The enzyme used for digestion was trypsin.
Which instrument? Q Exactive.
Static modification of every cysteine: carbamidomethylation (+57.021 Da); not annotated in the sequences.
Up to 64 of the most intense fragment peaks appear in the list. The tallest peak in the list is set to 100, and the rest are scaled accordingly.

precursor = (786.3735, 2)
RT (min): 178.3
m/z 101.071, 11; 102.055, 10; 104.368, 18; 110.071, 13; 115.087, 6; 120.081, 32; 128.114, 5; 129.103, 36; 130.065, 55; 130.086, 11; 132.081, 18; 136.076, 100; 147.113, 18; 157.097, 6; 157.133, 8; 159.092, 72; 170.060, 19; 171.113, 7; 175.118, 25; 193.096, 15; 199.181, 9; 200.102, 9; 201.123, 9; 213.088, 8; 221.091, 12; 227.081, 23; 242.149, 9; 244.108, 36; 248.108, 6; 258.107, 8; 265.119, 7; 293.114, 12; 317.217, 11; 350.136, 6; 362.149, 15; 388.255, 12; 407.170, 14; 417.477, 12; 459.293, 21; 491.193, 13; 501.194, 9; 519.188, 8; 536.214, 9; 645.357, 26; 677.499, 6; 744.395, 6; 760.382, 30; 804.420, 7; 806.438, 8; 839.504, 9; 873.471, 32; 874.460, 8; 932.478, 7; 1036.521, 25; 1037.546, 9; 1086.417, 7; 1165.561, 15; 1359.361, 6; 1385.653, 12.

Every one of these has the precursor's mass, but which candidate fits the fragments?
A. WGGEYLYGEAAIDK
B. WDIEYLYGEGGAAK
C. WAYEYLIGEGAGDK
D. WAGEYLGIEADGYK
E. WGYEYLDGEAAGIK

Choice E, WGYEYLDGEAAGIK. b and y ions matched to peaks: 3 for A, 2 for B, 2 for C, 2 for D and 13 for E.

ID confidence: 99%
What each peak is: 147.113 y1 | 317.217 y3 | 388.255 y4 | 459.293 y5 | 645.357 y7 | 760.382 y8 | 873.471 y9 | 1036.521 y10 | 1165.561 y11 | 1385.653 y13 | 244.108 b2 | 407.170 b3 | 536.214 b4 | 129.103 y1-H2O | 130.086 y1-NH3 | 171.113 internal GI | 193.096 internal GY-CO | 200.102 internal AAG | 221.091 internal GY | 242.149 internal AGI | 258.107 internal GEA | 265.119 internal YE-CO | 293.114 internal YE | 350.136 internal GYE | 102.055 imm(E) | 136.076 imm(Y) | 159.092 imm(W)